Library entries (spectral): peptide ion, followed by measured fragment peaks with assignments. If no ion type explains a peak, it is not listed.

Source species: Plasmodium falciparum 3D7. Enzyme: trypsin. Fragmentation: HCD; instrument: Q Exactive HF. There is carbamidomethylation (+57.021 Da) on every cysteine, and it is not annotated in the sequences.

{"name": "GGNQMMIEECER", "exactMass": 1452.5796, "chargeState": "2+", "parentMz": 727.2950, "peak_list": {"101.071": [0.08, "Q immonium"],"104.053": [0.08, "M immonium"],"112.087": [0.03, "R-NH3 immonium"],"115.050": [0.18, "b2"],"158.091": [0.04, "y1-NH3"],"172.072": [0.06, "internal-GN"],"175.119": [0.28, "y1"],"212.065": [0.03, "b3-NH3"],"229.093": [0.27, "b3"],"243.108": [0.17, "internal-NQ"],"243.134": [0.03, "internal-IE"],"290.081": [0.03, "internal-EC"],"304.160": [0.03, "y2"],"357.154": [0.11, "b4"],"447.167": [0.10, "y3-NH3"],"464.192": [0.20, "y3"],"471.166": [0.09, "b5-NH3"],"488.193": [0.07, "b5"],"575.226": [0.05, "y4-H2O"],"593.234": [0.34, "y4"],"704.262": [0.09, "y5-H2O"],"705.255": [0.03, "y5-NH3"],"722.276": [0.72, "y5"],"835.359": [0.74, "y6"],"966.399": [1.00, "y7"],"1097.442": [0.55, "y8"],"1208.477": [0.09, "y9-NH3"],"1225.496": [0.05, "y9"]}}
Match confidence: confident, 99%

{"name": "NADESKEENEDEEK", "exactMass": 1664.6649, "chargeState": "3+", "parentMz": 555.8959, "peak_list": {"129.102": [1.00, "y1-H2O"],"130.086": [0.24, "y1-NH3"],"147.112": [0.35, "y1"],"158.092": [0.71, "a2"],"159.076": [0.15, "internal-AD-CO"],"169.061": [0.16, "b2-NH3"],"186.087": [0.25, "b2"],"187.071": [0.13, "internal-AD"],"216.134": [0.33, "internal-SK"],"217.083": [0.14, "internal-ES"],"241.080": [0.06, "internal-EE-H2O"],"245.076": [0.24, "internal-DE"],"258.145": [0.34, "y2-H2O"],"259.092": [0.08, "internal-EE"],"276.155": [0.25, "y2"],"387.188": [0.31, "y3-H2O"],"405.197": [0.11, "y3"],"520.224": [0.27, "y4"],"575.249": [0.19, "y9^2"],"618.764": [0.15, "y10^2"],"649.269": [0.09, "y5"],"674.277": [0.20, "y11-H2O^2"],"740.796": [0.12, "y12^2"],"746.281": [0.09, "y6-NH3"],"763.309": [0.18, "y6"],"892.351": [0.25, "y7"],"1003.388": [0.15, "y8-H2O"],"1021.394": [0.43, "y8"]}}
Match confidence: confident, 99%